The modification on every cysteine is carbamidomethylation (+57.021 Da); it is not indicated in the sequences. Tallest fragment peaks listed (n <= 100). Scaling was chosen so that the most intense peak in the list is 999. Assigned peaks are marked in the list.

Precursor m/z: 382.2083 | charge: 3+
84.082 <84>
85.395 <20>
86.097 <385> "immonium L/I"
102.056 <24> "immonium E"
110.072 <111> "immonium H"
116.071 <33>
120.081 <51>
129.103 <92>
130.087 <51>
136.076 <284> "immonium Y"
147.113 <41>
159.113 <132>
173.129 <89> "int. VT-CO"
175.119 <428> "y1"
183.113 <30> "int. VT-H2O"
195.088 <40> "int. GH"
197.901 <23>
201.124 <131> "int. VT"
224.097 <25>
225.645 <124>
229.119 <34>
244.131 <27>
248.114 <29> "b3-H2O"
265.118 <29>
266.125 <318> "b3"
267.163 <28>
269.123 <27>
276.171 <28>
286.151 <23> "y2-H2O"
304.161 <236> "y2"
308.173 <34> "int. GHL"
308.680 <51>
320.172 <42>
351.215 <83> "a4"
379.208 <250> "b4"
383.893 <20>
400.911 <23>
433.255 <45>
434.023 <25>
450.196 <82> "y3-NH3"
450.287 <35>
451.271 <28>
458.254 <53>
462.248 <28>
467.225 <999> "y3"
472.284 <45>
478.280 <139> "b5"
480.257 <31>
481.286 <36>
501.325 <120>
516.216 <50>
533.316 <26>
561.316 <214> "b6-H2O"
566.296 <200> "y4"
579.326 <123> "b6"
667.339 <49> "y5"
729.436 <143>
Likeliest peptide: AGHLVTVYER
How sure: near certain
Chemical formula: C51H81N15O15 | Bonds covered: 7 of 9

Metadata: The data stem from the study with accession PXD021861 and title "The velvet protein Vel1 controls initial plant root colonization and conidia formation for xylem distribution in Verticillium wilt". Sample organism: Verticillium dahliae JR2. Sample conditions: strain: JR2; material: mycelium; medium: potato dextrose medium; time: 72 h growth; extract: GFP-Trap affinity pull-down. Peptides were generated by digestion with trypsin. Data acquired on Q Exactive HF. Fragments with a clear isotope pattern were recalculated as singly charged ions.